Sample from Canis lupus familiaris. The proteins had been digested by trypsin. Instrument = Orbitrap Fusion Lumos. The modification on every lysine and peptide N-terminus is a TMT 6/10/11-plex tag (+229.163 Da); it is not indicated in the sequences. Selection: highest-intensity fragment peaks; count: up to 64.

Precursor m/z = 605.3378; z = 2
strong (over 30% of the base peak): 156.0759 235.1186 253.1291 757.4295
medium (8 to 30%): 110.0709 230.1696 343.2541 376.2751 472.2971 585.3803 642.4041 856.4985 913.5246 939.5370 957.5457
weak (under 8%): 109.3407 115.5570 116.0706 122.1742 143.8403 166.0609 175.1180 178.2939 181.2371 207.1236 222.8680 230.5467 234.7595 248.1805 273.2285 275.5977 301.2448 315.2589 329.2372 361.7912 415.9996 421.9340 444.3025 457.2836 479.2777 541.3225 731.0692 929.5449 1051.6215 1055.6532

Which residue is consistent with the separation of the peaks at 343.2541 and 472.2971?
Subtraction gives 129.0430, which matches the residue mass of glutamate (E) (129.0426).

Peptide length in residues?
It has 9 residues.

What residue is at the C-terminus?
Histidine (H)

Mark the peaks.
156.08: y1+
253.13: y2+
343.25: b1+
472.30: b2+
585.38: b3+
642.40: b4+
757.43: b5+
856.50: b6+
957.55: b7+
235.12: y2-H2O+
939.54: b7-H2O+
315.26: a1+
444.30: a2+
929.54: a7+
110.07: immonium H
230.17: cleaved tag

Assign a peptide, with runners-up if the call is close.
IELGDVTPH
Confidence: very high

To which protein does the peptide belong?
N-alpha-acetyltransferase 50 (NAA50, A0A8C0RT68), residues 6 to 14.

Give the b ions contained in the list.
b1, b2, b3, b4, b5, b6 and b7.